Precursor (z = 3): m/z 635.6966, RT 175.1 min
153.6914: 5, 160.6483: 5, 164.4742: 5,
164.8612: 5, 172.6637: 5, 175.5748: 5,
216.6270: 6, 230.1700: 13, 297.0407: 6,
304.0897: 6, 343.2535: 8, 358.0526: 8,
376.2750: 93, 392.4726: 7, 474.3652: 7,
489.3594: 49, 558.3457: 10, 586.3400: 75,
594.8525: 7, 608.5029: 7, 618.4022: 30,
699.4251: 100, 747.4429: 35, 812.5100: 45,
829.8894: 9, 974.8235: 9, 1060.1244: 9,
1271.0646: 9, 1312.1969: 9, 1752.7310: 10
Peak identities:
376.2750	y1 +K[TMT6plex]
489.3594	y2 +L
618.4022	y3 +E
747.4429	y4 +E
343.2535	b1 +[TMT6plex]-L
586.3400	b3 +NE
699.4251	b4 +L
812.5100	b5 +L
558.3457	a3
230.1700	cleaved tag
Suggested sequence: [TMT6plex]-LNELLTNMEELK[TMT6plex]
Probability correct: 98%
Modified residues: a TMT 6/10/11-plex tag on the N-terminus and a TMT 6/10/11-plex tag on K12; Calculated mass: 1904.0694 Da; Intensity explained: 77%; Bonds covered: 8 of 11; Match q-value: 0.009; Protein match: Regulator of microtubule dynamics protein 2 (RMDN2, Q96LZ7); Protein positions: 79-90; Protein's organism: Homo sapiens; Residues whose order the peaks leave open: N2-E3, T6-M8

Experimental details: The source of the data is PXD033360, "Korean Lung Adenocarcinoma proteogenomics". Source organism: Homo sapiens. Proteins were subjected to digestion with trypsin. Note that the data were acquired on Q Exactive with HCD fragmentation.